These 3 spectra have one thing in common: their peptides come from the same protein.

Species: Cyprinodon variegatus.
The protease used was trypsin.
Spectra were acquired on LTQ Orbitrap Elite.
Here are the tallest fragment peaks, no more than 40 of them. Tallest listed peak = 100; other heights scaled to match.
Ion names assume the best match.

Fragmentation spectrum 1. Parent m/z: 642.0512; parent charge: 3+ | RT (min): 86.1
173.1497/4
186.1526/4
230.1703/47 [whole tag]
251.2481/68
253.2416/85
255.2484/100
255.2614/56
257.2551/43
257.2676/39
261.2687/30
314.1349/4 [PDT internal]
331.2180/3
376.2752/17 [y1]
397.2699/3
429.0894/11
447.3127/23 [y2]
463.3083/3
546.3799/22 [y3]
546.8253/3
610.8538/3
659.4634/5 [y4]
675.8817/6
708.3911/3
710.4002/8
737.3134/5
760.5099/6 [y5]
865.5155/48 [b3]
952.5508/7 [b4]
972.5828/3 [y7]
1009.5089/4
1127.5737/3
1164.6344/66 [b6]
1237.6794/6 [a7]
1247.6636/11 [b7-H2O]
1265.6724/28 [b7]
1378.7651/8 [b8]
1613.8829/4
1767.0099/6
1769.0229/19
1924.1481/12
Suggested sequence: (+229.16)-YK(+229.16)DSPDTIVAK(+229.16), probability 0.99

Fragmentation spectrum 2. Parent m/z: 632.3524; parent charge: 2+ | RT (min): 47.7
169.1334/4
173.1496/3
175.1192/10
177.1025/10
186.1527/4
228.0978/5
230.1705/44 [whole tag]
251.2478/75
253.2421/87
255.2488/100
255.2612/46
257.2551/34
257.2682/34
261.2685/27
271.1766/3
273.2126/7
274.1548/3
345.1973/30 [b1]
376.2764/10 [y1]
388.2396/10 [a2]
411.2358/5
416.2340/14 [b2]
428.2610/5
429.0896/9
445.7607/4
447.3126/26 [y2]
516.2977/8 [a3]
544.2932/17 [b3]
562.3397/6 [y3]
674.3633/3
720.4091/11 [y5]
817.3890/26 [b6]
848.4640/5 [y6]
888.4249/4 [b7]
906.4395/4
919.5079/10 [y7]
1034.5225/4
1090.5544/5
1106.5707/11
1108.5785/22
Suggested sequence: (+229.16)-DAQSADAK(+229.16), probability 0.99

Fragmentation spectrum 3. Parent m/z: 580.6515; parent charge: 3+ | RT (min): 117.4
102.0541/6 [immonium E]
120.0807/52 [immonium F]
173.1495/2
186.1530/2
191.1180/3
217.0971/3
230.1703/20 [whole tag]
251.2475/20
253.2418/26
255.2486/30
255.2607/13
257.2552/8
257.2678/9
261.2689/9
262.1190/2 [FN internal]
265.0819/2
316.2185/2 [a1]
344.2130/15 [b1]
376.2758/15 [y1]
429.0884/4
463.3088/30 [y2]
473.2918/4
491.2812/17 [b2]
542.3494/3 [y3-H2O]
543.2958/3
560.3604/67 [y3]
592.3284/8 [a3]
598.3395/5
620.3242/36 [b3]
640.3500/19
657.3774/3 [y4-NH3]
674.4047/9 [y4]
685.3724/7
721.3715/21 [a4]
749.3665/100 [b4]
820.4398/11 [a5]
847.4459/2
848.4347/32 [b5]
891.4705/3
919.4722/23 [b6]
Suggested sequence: (+229.16)-NFEEVAFNPSK(+229.16), probability 0.99

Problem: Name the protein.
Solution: Protein disulfide-isomerase (A0A3Q2CL87).

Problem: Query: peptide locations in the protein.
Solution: DAQSADAK (162-169), NFEEVAFNPSK (375-385), YKDSPDTIVAK (413-423).

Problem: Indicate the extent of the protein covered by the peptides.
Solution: covered=30; length=512 residues; coverage=6%